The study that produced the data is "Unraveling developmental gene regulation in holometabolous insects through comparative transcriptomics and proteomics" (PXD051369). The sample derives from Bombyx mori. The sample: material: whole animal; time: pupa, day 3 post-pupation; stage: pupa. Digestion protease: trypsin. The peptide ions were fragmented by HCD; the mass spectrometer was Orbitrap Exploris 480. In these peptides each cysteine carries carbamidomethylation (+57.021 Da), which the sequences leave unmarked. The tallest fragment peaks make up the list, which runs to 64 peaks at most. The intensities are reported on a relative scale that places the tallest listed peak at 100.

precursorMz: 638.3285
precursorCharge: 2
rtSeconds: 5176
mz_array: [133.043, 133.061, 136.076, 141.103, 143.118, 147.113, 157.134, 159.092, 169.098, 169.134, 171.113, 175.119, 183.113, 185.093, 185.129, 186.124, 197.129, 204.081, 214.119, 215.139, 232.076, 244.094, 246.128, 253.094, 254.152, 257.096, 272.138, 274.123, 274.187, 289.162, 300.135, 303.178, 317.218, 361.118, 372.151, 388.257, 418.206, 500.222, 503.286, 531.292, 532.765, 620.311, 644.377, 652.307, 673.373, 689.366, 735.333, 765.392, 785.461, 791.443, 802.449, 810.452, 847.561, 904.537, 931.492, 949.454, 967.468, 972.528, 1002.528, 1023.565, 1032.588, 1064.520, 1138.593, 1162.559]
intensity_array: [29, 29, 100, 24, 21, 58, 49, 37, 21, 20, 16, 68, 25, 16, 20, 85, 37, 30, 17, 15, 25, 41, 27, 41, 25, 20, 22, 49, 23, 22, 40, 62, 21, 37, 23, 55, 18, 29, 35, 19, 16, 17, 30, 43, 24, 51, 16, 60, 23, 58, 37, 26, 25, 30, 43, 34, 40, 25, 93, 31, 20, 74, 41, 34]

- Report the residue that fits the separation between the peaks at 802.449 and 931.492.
  Gap: 129.043 | Match: glutamate (E) | Residue mass: 129.043

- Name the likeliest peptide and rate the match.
  ICAELWDAGIK (0.90)

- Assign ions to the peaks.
  133.043	Imm-C(cam)
147.113	y1+
159.092	Imm-W
244.094	int. DAG
246.128	a2+
274.123	b2+
317.218	y3+
361.118	int. CAE
388.257	y4+
503.286	y5+
689.366	y6+
802.449	y7+
931.492	y8+
1002.528	y9+
1162.559	y10+

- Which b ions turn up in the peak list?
  b2.

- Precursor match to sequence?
  The computed m/z is 638.3237; the error is therefore +7.5 ppm.

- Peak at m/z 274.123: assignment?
  m/z 274.123 is assigned as b2+, that is, the first 2 residues (IC), charge 1+.